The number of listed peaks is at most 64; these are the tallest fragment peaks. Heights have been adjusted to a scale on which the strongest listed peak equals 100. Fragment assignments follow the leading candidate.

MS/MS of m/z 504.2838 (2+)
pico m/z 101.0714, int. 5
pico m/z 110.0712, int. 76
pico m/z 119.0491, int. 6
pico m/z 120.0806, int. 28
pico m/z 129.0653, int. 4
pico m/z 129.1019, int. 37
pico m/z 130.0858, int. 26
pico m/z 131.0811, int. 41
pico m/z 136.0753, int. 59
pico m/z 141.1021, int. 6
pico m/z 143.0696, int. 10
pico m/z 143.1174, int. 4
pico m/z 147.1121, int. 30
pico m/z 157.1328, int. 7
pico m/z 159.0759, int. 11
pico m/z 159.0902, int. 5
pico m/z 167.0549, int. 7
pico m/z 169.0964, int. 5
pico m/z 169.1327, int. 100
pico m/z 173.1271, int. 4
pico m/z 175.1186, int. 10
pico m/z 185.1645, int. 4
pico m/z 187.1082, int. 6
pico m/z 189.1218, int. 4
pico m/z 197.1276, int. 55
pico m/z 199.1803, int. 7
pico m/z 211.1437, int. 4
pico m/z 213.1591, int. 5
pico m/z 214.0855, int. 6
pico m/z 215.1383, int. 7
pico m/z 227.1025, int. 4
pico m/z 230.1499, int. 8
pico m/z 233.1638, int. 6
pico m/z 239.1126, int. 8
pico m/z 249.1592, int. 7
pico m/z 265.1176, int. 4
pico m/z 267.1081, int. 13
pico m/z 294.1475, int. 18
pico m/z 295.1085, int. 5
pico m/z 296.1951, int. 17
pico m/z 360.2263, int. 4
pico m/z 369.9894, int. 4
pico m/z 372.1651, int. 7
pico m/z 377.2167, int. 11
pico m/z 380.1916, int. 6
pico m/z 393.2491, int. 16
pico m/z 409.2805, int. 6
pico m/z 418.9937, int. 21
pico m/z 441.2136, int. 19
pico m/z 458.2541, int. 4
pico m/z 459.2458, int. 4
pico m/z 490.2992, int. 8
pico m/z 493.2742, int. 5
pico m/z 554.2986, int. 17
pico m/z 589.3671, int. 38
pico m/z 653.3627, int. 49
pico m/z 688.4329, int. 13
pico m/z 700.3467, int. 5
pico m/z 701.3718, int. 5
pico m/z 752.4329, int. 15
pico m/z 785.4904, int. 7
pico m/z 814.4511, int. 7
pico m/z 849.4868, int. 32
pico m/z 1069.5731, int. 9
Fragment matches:
147.1121	y1
294.1475	y2
441.2136	y3
554.2986	y4
653.3627	y5
752.4329	y6
849.4868	y7
159.0759	b2
129.1019	y1-H2O
130.0858	y1-NH3
230.1499	y2-CH4SO
377.2167	y3-CH4SO
490.2992	y4-CH4SO
589.3671	y5-CH4SO
688.4329	y6-CH4SO
785.4904	y7-CH4SO
131.0811	a2
296.1951	PVV internal
360.2263	VLF internal
409.2805	PVVL internal
120.0806	imm F
Proposed sequence: SAPVVLFM[Oxidation]K, 0.98
Calculated mass: 1006.5521 Da
Precursor error: +0.9 ppm
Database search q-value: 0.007
Protein: Monothiol glutaredoxin-5, mitochondrial (DASC09_056740, A0AAV5QTS2)
Precursor neutral mass: 1006.553 Da
Order taken from the database: S1-A2

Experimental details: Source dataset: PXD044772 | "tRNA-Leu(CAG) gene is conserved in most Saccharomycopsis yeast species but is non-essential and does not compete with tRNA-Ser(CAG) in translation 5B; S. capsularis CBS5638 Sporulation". Origin (species): Saccharomycopsis capsularis. Sample details: strain: CBS5638; material: cells; treatment: sporulation; time: 24 days; medium: YM agar. Proteins were subjected to digestion with trypsin. The data come from Q Exactive. Note that fragments of known charge are reported as if singly charged.